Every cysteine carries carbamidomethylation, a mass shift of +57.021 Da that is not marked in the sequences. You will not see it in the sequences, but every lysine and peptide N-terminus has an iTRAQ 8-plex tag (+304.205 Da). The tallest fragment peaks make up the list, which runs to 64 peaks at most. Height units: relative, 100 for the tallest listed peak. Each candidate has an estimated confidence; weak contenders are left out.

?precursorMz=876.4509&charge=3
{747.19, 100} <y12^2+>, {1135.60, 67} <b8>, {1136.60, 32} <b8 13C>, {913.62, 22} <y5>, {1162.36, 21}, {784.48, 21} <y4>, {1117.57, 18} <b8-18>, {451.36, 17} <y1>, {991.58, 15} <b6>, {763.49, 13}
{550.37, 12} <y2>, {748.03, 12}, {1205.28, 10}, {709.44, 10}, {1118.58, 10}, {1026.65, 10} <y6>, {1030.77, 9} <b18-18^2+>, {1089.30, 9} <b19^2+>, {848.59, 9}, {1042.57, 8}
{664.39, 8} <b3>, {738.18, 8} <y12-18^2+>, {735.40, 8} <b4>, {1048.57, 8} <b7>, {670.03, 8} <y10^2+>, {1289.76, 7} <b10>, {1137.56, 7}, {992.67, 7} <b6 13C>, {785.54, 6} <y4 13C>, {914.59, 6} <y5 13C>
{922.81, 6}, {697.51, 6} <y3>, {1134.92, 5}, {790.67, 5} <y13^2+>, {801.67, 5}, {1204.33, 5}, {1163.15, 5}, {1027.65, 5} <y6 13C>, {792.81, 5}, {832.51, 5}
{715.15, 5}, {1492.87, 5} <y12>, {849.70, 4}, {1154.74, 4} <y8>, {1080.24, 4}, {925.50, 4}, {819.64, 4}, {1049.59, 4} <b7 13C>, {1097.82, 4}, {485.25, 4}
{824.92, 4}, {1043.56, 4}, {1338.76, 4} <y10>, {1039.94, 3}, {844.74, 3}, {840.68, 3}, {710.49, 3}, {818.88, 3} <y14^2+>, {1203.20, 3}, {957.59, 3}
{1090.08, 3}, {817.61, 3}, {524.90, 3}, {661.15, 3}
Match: TEEAQQGSPGPSGALESM(ox)VK, 0.99
Error: -2.3 ppm | Bond coverage: 13 of 19 | Protein: Kinesin family member 13B (Kif13b, A0ABK0LK29) | Observed mass: 2626.331 Da | Order not shown by the fragments: T1-E3, P9-G10, P11-S12, G13-A14

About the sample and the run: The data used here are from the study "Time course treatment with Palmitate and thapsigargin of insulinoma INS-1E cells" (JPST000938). Origin (species): Rattus rattus. Sample details: material: INS-1E insulinoma cells; strain: INS-1E. For digestion, trypsin was used. Recorded with CID fragmentation (instrument: LTQ Orbitrap Velos). Fragment tolerance: 0.5 m/z.